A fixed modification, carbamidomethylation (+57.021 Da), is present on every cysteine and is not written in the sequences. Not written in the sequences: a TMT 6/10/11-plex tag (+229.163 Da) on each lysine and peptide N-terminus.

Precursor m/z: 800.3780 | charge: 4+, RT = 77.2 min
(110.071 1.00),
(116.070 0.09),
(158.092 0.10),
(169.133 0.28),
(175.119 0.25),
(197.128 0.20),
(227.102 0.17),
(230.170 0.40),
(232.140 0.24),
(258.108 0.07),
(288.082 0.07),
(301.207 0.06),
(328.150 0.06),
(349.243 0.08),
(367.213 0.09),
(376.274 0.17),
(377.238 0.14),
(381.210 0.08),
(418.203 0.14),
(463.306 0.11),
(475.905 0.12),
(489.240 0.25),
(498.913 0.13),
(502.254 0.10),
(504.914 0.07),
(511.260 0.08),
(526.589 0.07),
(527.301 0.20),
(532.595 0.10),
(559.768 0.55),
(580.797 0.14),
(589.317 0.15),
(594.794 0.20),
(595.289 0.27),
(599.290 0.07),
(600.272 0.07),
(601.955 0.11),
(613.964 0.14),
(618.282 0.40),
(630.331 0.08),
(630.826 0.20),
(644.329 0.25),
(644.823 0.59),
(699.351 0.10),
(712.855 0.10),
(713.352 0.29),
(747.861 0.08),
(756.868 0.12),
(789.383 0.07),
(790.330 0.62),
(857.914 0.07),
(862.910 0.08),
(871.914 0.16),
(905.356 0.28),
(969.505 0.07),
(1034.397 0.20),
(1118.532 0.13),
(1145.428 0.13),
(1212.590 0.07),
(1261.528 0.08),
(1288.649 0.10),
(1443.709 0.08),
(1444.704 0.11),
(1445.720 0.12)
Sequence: FPDREENAVHSTEPVVQEN(deam)GDEAGEGR (likely); or FPDREEN(deam)AVHSTEPVVQENGDEAGEGR (long shot)
Protein: Vigilin (HDLBP, Q00341)
Location: 909-935
Taxon: Homo sapiens
Peak assignments for the leading candidate: 110.071: imm H | 158.092: y1-NH3 | 169.133: PV-CO internal | 175.119: y1 | 197.128: PV internal | 227.102: EP internal | 230.170: tag ion | 232.140: y2 | 258.108: QE internal | 288.082: N(deam)GD internal | 328.150: TEP internal | 349.243: a1 | 377.238: b1 | 418.203: y4 | 489.240: y5 | 502.254: b6^2+ | 589.317: b3 | 594.794: b8^2+ | 600.272: y6-H2O | 618.282: y6 | 644.329: b9^2+ | 712.855: b10^2+ | 747.861: b11-NH3^2+ | 790.330: y8 | 862.910: b13-NH3^2+ | 905.356: y9 | 1034.397: y10 | 1145.428: y11-NH3 | 1261.528: y12

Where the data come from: Species sampled: Homo sapiens. Sample conditions: strain: HuCCT1; material: biliary tract cancer cells; extract: whole proteome. Proteolysis was carried out with trypsin. MS used: Q Exactive.